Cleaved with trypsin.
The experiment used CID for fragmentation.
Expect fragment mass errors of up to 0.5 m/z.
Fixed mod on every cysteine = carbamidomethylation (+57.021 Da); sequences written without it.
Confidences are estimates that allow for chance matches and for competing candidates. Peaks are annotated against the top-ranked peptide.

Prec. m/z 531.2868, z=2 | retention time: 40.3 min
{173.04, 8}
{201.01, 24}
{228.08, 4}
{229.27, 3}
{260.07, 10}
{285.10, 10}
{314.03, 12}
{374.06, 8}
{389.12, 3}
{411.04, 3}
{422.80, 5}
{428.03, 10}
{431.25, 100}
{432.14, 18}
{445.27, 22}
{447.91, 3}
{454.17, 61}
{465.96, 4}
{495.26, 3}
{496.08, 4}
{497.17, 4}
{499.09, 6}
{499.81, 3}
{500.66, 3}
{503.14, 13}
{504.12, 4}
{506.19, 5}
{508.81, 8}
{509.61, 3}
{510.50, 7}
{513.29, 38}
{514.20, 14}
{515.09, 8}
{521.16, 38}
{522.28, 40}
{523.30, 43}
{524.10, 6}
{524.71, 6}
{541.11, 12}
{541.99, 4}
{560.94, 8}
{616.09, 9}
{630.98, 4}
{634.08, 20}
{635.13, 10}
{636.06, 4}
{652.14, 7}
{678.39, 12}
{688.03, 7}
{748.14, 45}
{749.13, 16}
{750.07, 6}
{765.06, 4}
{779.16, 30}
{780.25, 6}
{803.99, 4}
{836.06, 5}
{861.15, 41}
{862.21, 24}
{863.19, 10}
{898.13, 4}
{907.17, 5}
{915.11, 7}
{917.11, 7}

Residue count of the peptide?
The peptide is 9 residues long.

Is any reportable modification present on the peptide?
Yes. Modification(s): oxidation on M6.

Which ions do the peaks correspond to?
173.04  a2+
201.01  b2+
260.07  y2+
314.03  b3+
374.06  y3+
411.04  b4-NH3+
428.03  b4+
431.25  y7++
503.14  y4-H2O+
521.16  y4+
522.28  precursor-H2O++
541.11  b5+
541.99  b5+ iso1
634.08  y5+
635.13  y5+ iso1
688.03  b6+
748.14  y6+
749.13  y6+ iso1
861.15  y7+
862.21  y7+ iso1

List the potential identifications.
#1 AELNIM[Oxidation]NLK: near certain, 99%

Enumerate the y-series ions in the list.
y2, y3, y4, y5, y6 and y7.

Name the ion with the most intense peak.
m/z 431.25 is identified as y7++, representing the last 7 residues (LNIMNLK), charge 2+.

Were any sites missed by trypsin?
None.